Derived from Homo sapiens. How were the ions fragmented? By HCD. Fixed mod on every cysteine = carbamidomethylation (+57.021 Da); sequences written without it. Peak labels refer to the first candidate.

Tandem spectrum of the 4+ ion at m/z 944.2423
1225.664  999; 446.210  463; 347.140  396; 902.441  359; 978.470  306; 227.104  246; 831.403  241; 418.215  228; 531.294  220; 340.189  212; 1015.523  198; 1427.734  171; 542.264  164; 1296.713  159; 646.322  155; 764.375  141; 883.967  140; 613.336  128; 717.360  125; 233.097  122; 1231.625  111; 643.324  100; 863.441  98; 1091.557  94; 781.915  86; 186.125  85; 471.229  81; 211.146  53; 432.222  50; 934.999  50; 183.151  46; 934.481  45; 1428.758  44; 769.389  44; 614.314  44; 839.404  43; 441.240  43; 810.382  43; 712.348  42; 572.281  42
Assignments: 432.222 (y3 +QER); 531.294 (y4 +V); 646.322 (y5 +D); 717.360 (y6 +A); 831.403 (y7 +N); 902.441 (y8 +A); 1015.523 (y9 +L); 1225.664 (y11 +PI); 613.336 (y11 2+); 1296.713 (y12 +A); 1427.734 (y13 +M); 883.967 (y16 2+ +PEI); 233.097 (b2 +TM); 347.140 (b3 +N); 446.210 (b4 +V); 418.215 (a4); 183.151 (PI-CO internal); 211.146 (PI internal); 227.104 (PE internal); 340.189 (PEI internal); 441.240 (LTPE internal); 471.229 (PEIM internal)
Best candidate: TMNVPAGPAGGQQVDLASVLTPEIMAPILANADVQER [0.90]
Modifications: none | Precursor error: +7.2 ppm | Share of listed intensity explained: 75% | Protein: Proteasomal ubiquitin receptor ADRM1 (ADRM1, Q16186) | Taxon: Homo sapiens | Neutral mass: 3772.940 Da | Order not fixed by the main ion series: T1-M2, P5-T21, P22-I24, P27-I28, Q35-R37